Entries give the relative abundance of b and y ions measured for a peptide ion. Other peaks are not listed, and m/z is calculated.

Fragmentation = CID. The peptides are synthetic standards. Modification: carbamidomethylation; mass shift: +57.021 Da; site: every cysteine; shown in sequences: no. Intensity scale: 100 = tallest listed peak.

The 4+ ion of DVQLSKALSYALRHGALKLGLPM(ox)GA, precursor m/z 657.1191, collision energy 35
> mz=215.10 int=6 [b2]
> mz=294.11 int=4 [y3]
> mz=336.19 int=1 [b6(2+)]
> mz=343.16 int=11 [b3]
> mz=371.71 int=1 [b7(2+)]
> mz=391.16 int=40 [y4]
> mz=394.22 int=1 [y12(3+)]
> mz=428.25 int=3 [b8(2+)]
> mz=446.26 int=1 [y13(3+)]
> mz=456.25 int=5 [b4]
> mz=458.27 int=2 [y9(2+)]
> mz=471.77 int=1 [b9(2+)]
> mz=483.95 int=1 [y14(3+)]
> mz=504.25 int=6 [y5]
> mz=507.63 int=2 [y15(3+)]
> mz=522.30 int=2 [y11(2+)]
> mz=528.29 int=5 [b14(3+)]
> mz=543.28 int=6 [b5]
> mz=547.30 int=5 [b15(3+)]
> mz=553.30 int=2 [b10(2+)]
> mz=561.98 int=9 [y16(3+)]
> mz=570.98 int=25 [b16(3+)]
> mz=590.83 int=24 [y12(2+)]
> mz=590.99 int=24 [y17(3+)]
> mz=608.68 int=15 [b17(3+)]
> mz=628.69 int=49 [y18(3+)]
> mz=651.37 int=1 [b18(3+)]
> mz=668.88 int=10 [y13(2+)]
> mz=671.37 int=3 [b6]
> mz=674.35 int=11 [y7]
> mz=689.07 int=18 [b19(3+)]
> mz=695.07 int=9 [y20(3+)]
> mz=708.08 int=31 [b20(3+)]
> mz=724.08 int=63 [y21(3+)]
> mz=725.42 int=35 [y14(2+)]
> mz=742.41 int=17 [b7]
> mz=760.94 int=20 [y15(2+)]
> mz=761.77 int=100 [y22(3+)]
> mz=778.12 int=20 [b22(3+)]
> mz=791.94 int=9 [b14(2+)]
> mz=802.45 int=8 [y8]
> mz=820.45 int=3 [b15(2+)]
> mz=837.48 int=2 [y24(3+)]
> mz=842.47 int=39 [y16(2+)]
> mz=846.14 int=25 [b24(3+)]
> mz=855.49 int=16 [b8]
> mz=885.99 int=55 [y17(2+)]
> mz=912.51 int=20 [b17(2+)]
> mz=915.53 int=6 [y9]
> mz=942.53 int=10 [b9]
> mz=942.53 int=10 [y18(2+)]
> mz=976.56 int=1 [b18(2+)]
> mz=978.05 int=2 [y19(2+)]
> mz=986.57 int=1 [y10]
> mz=1033.10 int=1 [b19(2+)]
> mz=1043.59 int=2 [y11]
> mz=1061.61 int=1 [b20(2+)]
> mz=1085.61 int=2 [y21(2+)]
> mz=1105.59 int=1 [b10]
> mz=1118.15 int=2 [b21(2+)]
> mz=1176.63 int=1 [b11]
> mz=1180.65 int=1 [y12]
> mz=1240.20 int=1 [b23(2+)]
> mz=1255.72 int=1 [y24(2+)]
> mz=1289.71 int=1 [b12]

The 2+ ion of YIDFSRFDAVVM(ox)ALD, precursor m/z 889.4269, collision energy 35
> mz=247.13 int=1 [y2]
> mz=277.15 int=1 [b2]
> mz=318.17 int=8 [y3]
> mz=392.18 int=1 [b3]
> mz=465.20 int=15 [y4]
> mz=465.23 int=15 [b7(2+)]
> mz=539.25 int=1 [b4]
> mz=558.26 int=1 [b9(2+)]
> mz=564.27 int=21 [y5]
> mz=607.80 int=1 [b10(2+)]
> mz=620.31 int=1 [y11(2+)]
> mz=626.28 int=2 [b5]
> mz=657.33 int=3 [b11(2+)]
> mz=663.34 int=6 [y6]
> mz=693.84 int=2 [y12(2+)]
> mz=730.85 int=22 [b12(2+)]
> mz=734.38 int=9 [y7]
> mz=751.35 int=2 [y13(2+)]
> mz=766.37 int=100 [b13(2+)]
> mz=782.38 int=4 [b6]
> mz=807.90 int=2 [y14(2+)]
> mz=822.91 int=92 [b14(2+)]
> mz=849.40 int=7 [y8]
> mz=929.45 int=5 [b7]
> mz=996.47 int=3 [y9]
> mz=1044.48 int=11 [b8]
> mz=1115.52 int=14 [b9]
> mz=1152.57 int=2 [y10]
> mz=1214.58 int=70 [b10]
> mz=1239.60 int=2 [y11]
> mz=1313.65 int=48 [b11]
> mz=1386.67 int=2 [y12]
> mz=1460.69 int=11 [b12]
> mz=1501.70 int=3 [y13]
> mz=1531.72 int=4 [b13]
> mz=1644.81 int=1 [b14]

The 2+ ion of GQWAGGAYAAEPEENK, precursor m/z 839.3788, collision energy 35
> mz=261.16 int=2 [y2]
> mz=372.17 int=6 [b3]
> mz=390.20 int=3 [y3]
> mz=443.20 int=6 [b4]
> mz=444.21 int=2 [y8(2+)]
> mz=500.23 int=5 [b5]
> mz=519.24 int=1 [y4]
> mz=557.25 int=3 [b6]
> mz=561.26 int=1 [y10(2+)]
> mz=616.29 int=100 [y5]
> mz=618.28 int=3 [y12(2+)]
> mz=628.28 int=11 [b7]
> mz=745.34 int=33 [y6]
> mz=746.84 int=31 [y14(2+)]
> mz=791.35 int=22 [b8]
> mz=816.37 int=32 [y7]
> mz=862.38 int=14 [b9]
> mz=887.41 int=30 [y8]
> mz=933.42 int=23 [b10]
> mz=1050.47 int=30 [y9]
> mz=1062.46 int=71 [b11]
> mz=1121.51 int=7 [y10]
> mz=1159.52 int=1 [b12]
> mz=1178.53 int=12 [y11]
> mz=1235.55 int=33 [y12]
> mz=1288.56 int=3 [b13]
> mz=1306.59 int=16 [y13]
> mz=1417.60 int=7 [b14]
> mz=1492.67 int=3 [y14]
> mz=1531.64 int=3 [b15]

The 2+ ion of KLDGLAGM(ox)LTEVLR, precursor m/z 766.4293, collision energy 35
> mz=242.19 int=5 [b2]
> mz=288.20 int=9 [y2]
> mz=328.19 int=1 [b7(2+)]
> mz=357.21 int=46 [b3]
> mz=387.27 int=20 [y3]
> mz=414.23 int=5 [b4]
> mz=439.24 int=1 [y7(2+)]
> mz=458.25 int=1 [b9(2+)]
> mz=503.27 int=2 [y9(2+)]
> mz=516.31 int=15 [y4]
> mz=527.32 int=33 [b5]
> mz=559.82 int=3 [y10(2+)]
> mz=573.30 int=2 [b11(2+)]
> mz=588.33 int=3 [y11(2+)]
> mz=598.36 int=39 [b6]
> mz=617.36 int=26 [y5]
> mz=622.83 int=3 [b12(2+)]
> mz=645.84 int=4 [y12(2+)]
> mz=655.38 int=9 [b7]
> mz=679.37 int=2 [b13(2+)]
> mz=702.38 int=25 [y13(2+)]
> mz=730.45 int=31 [y6]
> mz=802.41 int=6 [b8]
> mz=877.48 int=15 [y7]
> mz=915.50 int=9 [b9]
> mz=934.50 int=97 [y8]
> mz=1005.54 int=100 [y9]
> mz=1016.54 int=6 [b10]
> mz=1118.62 int=11 [y10]
> mz=1145.59 int=12 [b11]
> mz=1175.65 int=80 [y11]
> mz=1244.66 int=8 [b12]
> mz=1290.67 int=41 [y12]
> mz=1357.74 int=11 [b13]
> mz=1403.76 int=15 [y13]

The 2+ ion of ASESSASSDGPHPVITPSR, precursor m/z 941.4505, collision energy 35
> mz=288.12 int=1 [b3]
> mz=359.20 int=12 [y3]
> mz=375.15 int=1 [b4]
> mz=460.25 int=20 [y4]
> mz=462.18 int=2 [b5]
> mz=502.29 int=1 [y9(2+)]
> mz=530.80 int=6 [y10(2+)]
> mz=533.22 int=2 [b6]
> mz=557.23 int=1 [b12(2+)]
> mz=573.34 int=13 [y5]
> mz=588.31 int=2 [y11(2+)]
> mz=620.25 int=2 [b7]
> mz=631.83 int=1 [y12(2+)]
> mz=655.29 int=1 [b14(2+)]
> mz=672.40 int=4 [y6]
> mz=675.34 int=22 [y13(2+)]
> mz=707.28 int=3 [b8]
> mz=710.86 int=3 [y14(2+)]
> mz=711.83 int=1 [b15(2+)]
> mz=754.38 int=5 [y15(2+)]
> mz=762.35 int=1 [b16(2+)]
> mz=769.46 int=79 [y7]
> mz=797.89 int=11 [y16(2+)]
> mz=822.31 int=19 [b9]
> mz=854.39 int=1 [b18(2+)]
> mz=862.42 int=5 [y17(2+)]
> mz=879.33 int=3 [b10]
> mz=906.52 int=31 [y8]
> mz=976.39 int=1 [b11]
> mz=1003.57 int=11 [y9]
> mz=1060.59 int=100 [y10]
> mz=1113.44 int=43 [b12]
> mz=1175.62 int=8 [y11]
> mz=1210.50 int=2 [b13]
> mz=1262.65 int=11 [y12]
> mz=1309.57 int=15 [b14]
> mz=1349.68 int=11 [y13]
> mz=1420.72 int=4 [y14]
> mz=1422.65 int=28 [b15]
> mz=1507.75 int=2 [y15]
> mz=1523.70 int=16 [b16]
> mz=1594.78 int=1 [y16]
> mz=1620.75 int=1 [b17]
> mz=1707.78 int=1 [b18]
> mz=1810.86 int=1 [y18]

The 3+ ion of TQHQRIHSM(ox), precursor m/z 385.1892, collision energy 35
> mz=166.05 int=26 [y1]
> mz=184.09 int=1 [b3(2+)]
> mz=230.11 int=18 [b2]
> mz=248.12 int=1 [b4(2+)]
> mz=252.12 int=1 [y4(2+)]
> mz=253.09 int=16 [y2]
> mz=326.17 int=8 [b5(2+)]
> mz=330.17 int=12 [y5(2+)]
> mz=390.14 int=3 [y3]
> mz=394.20 int=12 [y6(2+)]
> mz=451.24 int=17 [b7(2+)]
> mz=462.73 int=100 [y7(2+)]
> mz=494.76 int=31 [b8(2+)]
> mz=495.23 int=25 [b4]
> mz=526.76 int=11 [y8(2+)]
> mz=651.33 int=1 [b5]
> mz=659.33 int=1 [y5]
> mz=764.42 int=1 [b6]
> mz=787.39 int=2 [y6]
> mz=901.48 int=1 [b7]

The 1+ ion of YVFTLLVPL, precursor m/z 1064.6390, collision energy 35
> mz=328.22 int=1 [y3]
> mz=410.21 int=2 [b3]
> mz=441.31 int=3 [y4]
> mz=511.26 int=1 [b4]
> mz=554.39 int=1 [y5]
> mz=624.34 int=5 [b5]
> mz=655.44 int=3 [y6]
> mz=737.42 int=19 [b6]
> mz=802.51 int=3 [y7]
> mz=836.49 int=100 [b7]
> mz=901.58 int=1 [y8]
> mz=933.54 int=22 [b8]

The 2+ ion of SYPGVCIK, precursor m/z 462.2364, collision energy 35
> mz=147.11 int=1 [y1]
> mz=251.10 int=21 [b2]
> mz=260.15 int=1 [y4(2+)]
> mz=260.20 int=1 [y2]
> mz=288.66 int=1 [y5(2+)]
> mz=337.19 int=100 [y6(2+)]
> mz=348.16 int=1 [b3]
> mz=405.18 int=1 [b4]
> mz=418.72 int=1 [y7(2+)]
> mz=420.23 int=1 [y3]
> mz=504.25 int=1 [b5]
> mz=519.30 int=1 [y4]
> mz=576.32 int=2 [y5]
> mz=664.28 int=1 [b6]
> mz=673.37 int=64 [y6]
> mz=777.36 int=1 [b7]
> mz=836.43 int=1 [y7]